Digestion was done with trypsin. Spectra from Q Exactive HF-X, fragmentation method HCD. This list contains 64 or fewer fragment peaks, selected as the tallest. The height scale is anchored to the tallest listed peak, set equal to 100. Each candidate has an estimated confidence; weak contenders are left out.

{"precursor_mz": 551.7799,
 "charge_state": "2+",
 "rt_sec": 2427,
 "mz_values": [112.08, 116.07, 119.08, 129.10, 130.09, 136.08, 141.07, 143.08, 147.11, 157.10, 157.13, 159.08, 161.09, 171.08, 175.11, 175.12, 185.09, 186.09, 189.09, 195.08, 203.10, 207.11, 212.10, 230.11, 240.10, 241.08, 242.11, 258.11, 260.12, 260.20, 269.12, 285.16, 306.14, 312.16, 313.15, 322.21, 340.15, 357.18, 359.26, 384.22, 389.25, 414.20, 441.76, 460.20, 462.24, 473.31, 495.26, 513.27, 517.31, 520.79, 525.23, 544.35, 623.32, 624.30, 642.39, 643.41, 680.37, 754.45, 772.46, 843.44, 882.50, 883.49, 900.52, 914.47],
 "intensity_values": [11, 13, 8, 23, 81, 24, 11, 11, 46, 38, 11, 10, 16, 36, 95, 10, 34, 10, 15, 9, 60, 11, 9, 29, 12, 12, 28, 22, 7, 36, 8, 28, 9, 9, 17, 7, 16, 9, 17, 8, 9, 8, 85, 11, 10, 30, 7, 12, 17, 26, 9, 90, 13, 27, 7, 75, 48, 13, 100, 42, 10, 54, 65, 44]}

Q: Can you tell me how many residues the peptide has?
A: It has 9 residues.

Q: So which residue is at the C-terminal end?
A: Residue: arginine (R).

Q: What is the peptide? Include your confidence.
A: STAYYQTLR
ID confidence: very strong, 99%
Next best: -

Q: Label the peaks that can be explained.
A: {"136.08": "immonium Y", "161.09": "a_2", "171.08": "b_2-H2O", "175.12": "y_1", "189.09": "b_2", "242.11": "b_3-H2O", "260.12": "b_3", "389.25": "y_3", "517.31": "y_4", "680.37": "y_5", "843.44": "y_6", "914.47": "y_7"}
Further peaks fit a co-eluting peptide: TTQEVANVLK (2+, m/z 551.81): y_1 147.11, b_2 203.10, y_2 260.20, y_3 359.26, b_4 460.20, y_4 473.31, y_5 544.35, y_6 643.41, y_7 772.46, y_8 900.52